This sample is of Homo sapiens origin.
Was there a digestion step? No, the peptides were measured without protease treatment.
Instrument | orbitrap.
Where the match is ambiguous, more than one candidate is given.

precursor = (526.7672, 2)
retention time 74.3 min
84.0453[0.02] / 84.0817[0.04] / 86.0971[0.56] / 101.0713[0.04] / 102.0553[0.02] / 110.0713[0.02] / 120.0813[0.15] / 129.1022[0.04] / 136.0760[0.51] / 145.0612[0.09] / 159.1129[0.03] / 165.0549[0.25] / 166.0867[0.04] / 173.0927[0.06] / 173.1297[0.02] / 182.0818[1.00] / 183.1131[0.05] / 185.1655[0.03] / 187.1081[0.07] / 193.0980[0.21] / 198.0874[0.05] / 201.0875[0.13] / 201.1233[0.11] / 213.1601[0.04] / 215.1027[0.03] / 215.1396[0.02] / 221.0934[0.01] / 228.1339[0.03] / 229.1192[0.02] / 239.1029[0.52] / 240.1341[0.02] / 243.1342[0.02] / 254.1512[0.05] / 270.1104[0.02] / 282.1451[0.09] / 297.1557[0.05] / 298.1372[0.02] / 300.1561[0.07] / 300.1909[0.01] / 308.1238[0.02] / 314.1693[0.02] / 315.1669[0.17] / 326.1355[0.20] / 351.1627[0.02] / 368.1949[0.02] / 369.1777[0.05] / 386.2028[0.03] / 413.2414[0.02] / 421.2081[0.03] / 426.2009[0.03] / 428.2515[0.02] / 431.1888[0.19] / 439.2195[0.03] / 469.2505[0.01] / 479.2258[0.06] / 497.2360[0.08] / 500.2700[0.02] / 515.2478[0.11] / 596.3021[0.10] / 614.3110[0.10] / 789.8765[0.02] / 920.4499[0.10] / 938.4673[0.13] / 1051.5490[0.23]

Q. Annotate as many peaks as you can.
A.
| m/z | ion |
|---|---|
| 84.0453 | imm. E-H2O |
| 86.0971 | imm. L/I |
| 101.0713 | imm. Q |
| 102.0553 | a(1) |
| 136.0760 | imm. Y |
| 145.0612 | int(SG) |
| 159.1129 | int(VS-CO) |
| 173.0927 | a(2) |
| 173.1297 | int(LS-CO) |
| 182.0818 | y(1) |
| 183.1131 | int(LS-H2O) |
| 185.1655 | int(VL-CO) |
| 187.1081 | int(VS) |
| 201.0875 | b(2) |
| 201.1233 | int(LS) |
| 213.1601 | int(VL) |
| 221.0934 | y(2)-H2O |
| 228.1339 | int(QV) |
| 239.1029 | y(2) |
| 282.1451 | b(3)-H2O |
| 297.1557 | int(VSQ-H2O) |
| 300.1561 | b(3) |
| 300.1909 | int(VLS) |
| 308.1238 | y(3)-H2O |
| 315.1669 | int(VSQ) |
| 326.1355 | y(3) |
| 369.1777 | b(4)-H2O |
| 386.2028 | int(AVSQ) |
| 421.2081 | y(4)-H2O |
| 428.2515 | int(SQVL) |
| 439.2195 | y(4) |
| 497.2360 | b(5)-H2O |
| 515.2478 | b(5) |
| 596.3021 | b(6)-H2O |
| 614.3110 | b(6) |

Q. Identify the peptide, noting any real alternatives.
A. {"EAVSQVLSGY": "secure, 99%"}

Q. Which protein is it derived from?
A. Transcription factor SOX-10 (SOX10, P56693), residues 74 to 83.

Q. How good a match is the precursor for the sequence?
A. The calculated value is m/z 526.7666, and the resulting error is +1.2 ppm.

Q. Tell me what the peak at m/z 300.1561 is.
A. The ion b(3) accounts for m/z 300.1561: the first 3 residues (EAV), charge 1+.